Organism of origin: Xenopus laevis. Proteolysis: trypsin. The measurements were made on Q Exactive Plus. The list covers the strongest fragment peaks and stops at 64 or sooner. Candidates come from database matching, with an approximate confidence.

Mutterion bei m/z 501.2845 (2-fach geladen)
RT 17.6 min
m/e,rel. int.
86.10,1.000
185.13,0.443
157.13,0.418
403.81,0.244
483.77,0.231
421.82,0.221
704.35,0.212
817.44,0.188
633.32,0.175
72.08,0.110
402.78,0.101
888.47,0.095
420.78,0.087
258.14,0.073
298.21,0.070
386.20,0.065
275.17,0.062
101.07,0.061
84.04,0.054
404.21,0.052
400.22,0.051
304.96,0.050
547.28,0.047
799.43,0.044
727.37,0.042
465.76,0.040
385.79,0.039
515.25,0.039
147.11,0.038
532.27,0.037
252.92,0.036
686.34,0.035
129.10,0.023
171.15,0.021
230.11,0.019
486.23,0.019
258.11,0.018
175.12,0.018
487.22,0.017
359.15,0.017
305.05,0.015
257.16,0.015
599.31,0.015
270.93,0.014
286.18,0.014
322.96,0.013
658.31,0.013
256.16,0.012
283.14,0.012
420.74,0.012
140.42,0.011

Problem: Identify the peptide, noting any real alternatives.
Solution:
* LALATQEQK (prob. 99%)

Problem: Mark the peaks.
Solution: 86.10 imm L/I; 185.13 b(2); 157.13 a(2); 704.35 y(6); 817.44 y(7); 633.32 y(5); 888.47 y(8); 258.14 y(2)-NH3; 298.21 b(3); 386.20 y(3)-H2O; 275.17 y(2); 101.07 imm Q; 84.04 imm E-H2O; 404.21 y(3); 400.22 y(7)-H2O^2; 799.43 y(7)-H2O; 515.25 y(4)-NH3; 147.11 y(1); 532.27 y(4); 686.34 y(6)-H2O; 129.10 y(1)-H2O; 230.11 internal-TQ; 258.11 internal-QE; 359.15 internal-TQE; 257.16 y(2)-H2O; 286.18 internal-LAT; 256.16 internal-ALA
Likely co-fragmented peptide: AREELQVQAETAR (3+, m/z 500.93): 175.12 y(1); 486.23 b(4); 547.28 y(5); 599.31 b(5); 727.37 b(6)